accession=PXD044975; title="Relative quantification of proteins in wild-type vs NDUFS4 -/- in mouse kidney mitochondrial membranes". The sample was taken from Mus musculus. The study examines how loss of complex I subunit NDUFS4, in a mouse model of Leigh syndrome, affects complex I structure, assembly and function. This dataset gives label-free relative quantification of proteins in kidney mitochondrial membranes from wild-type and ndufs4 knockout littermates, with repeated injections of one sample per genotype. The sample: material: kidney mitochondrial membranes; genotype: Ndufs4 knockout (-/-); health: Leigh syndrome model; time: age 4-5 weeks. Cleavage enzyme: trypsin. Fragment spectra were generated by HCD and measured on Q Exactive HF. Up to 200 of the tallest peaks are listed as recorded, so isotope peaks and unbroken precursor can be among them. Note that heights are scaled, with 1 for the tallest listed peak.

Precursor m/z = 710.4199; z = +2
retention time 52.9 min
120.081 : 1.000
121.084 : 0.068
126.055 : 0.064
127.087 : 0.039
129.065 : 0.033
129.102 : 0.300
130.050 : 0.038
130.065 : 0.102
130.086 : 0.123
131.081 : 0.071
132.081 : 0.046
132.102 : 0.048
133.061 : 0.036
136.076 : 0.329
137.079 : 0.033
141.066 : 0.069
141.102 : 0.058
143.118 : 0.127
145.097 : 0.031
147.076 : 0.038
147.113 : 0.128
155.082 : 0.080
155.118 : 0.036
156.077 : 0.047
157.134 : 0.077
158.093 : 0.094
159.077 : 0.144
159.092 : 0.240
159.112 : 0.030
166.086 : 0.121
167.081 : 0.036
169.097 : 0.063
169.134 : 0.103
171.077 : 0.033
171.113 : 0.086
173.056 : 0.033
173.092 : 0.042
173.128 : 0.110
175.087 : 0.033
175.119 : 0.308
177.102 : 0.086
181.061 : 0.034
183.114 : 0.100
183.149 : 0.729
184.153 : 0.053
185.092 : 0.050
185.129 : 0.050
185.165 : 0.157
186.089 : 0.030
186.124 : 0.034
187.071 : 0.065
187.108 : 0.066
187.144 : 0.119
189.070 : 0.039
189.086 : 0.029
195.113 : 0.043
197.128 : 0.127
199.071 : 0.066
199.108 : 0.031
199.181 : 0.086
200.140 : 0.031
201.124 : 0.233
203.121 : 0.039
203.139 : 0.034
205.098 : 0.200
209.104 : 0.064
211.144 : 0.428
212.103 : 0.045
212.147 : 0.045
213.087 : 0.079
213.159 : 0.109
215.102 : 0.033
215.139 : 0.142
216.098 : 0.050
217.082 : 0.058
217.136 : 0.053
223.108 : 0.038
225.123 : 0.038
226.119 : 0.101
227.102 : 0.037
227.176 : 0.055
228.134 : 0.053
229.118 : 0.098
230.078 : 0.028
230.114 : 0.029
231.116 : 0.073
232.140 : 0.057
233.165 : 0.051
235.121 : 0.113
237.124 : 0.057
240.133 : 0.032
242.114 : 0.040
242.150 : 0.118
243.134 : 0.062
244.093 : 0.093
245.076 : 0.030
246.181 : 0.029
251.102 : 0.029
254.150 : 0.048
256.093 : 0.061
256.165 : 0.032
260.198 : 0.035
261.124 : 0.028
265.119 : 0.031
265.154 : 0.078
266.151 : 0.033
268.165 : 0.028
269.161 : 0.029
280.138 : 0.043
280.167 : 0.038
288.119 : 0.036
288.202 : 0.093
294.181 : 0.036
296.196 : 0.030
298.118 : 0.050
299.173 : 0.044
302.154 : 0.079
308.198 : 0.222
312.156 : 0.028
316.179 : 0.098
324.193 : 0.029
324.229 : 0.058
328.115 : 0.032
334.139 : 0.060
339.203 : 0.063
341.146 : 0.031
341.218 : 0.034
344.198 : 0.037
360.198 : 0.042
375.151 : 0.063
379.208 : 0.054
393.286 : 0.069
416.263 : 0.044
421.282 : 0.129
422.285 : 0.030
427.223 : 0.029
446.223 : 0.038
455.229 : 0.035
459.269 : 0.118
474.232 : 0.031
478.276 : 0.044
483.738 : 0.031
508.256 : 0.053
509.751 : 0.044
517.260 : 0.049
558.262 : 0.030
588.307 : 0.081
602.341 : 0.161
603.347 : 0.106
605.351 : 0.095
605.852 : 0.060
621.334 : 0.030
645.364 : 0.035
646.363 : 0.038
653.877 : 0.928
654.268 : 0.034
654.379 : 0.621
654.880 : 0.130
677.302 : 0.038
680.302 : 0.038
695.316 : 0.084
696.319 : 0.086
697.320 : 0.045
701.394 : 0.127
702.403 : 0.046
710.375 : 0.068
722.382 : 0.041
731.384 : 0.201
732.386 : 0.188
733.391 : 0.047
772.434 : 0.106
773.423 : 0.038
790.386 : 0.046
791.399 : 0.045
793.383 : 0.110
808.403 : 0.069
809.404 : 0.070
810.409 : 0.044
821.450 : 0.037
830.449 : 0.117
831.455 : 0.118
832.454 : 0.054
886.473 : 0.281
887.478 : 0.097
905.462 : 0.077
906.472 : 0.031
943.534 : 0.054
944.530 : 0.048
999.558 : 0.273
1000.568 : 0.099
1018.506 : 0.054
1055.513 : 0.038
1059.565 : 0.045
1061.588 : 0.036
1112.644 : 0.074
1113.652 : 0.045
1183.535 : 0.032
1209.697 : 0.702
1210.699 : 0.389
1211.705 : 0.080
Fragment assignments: 175.119 [y1]; 232.140 [y2]; 360.198 [y3]; 459.269 [y4]; 588.307 [y5]; 701.394 [y6]; 772.434 [y7]; 886.473 [y8]; 999.558 [y9]; 1112.644 [y10]; 1209.697 [y11]; 605.351 [y11(2+)]; 653.877 [y12(2+)]; 211.144 [b2]; 308.198 [b3]; 421.282 [b4]; 158.093 [y1-17]; 645.364 [y12-17(2+)]; 183.149 [a2]; 393.286 [a4]; 299.173 [internal LNA]; 324.229 [internal PIL]; 341.218 [internal ILN]; 184.153 [a2 iso1]; 212.147 [b2 iso1]; 422.285 [b4 iso1]; 605.852 [y11(2+) iso1]; 654.379 [y12(2+) iso1]; 654.880 [y12(2+) iso2]; 702.403 [y6 iso1]; 887.478 [y8 iso1]; 1000.568 [y9 iso1]; 1113.652 [y10 iso1]; 1210.699 [y11 iso1]; 1211.705 [y11 iso2]
Top hit: LPPILNALEVQGR
Assignment confidence: secure, 99%
PTMs: none
Precursor error: +0.5 ppm
Matched intensity: 36%
Backbone bonds with an ion: 12 of 12
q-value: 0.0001
From protein: ATP synthase F(1) complex catalytic subunit beta, mitochondrial (Atp5f1b, P56480)
Protein positions: 79-91
Observed mass: 1418.825 Da
Peptide ends: one end was not made by the enzyme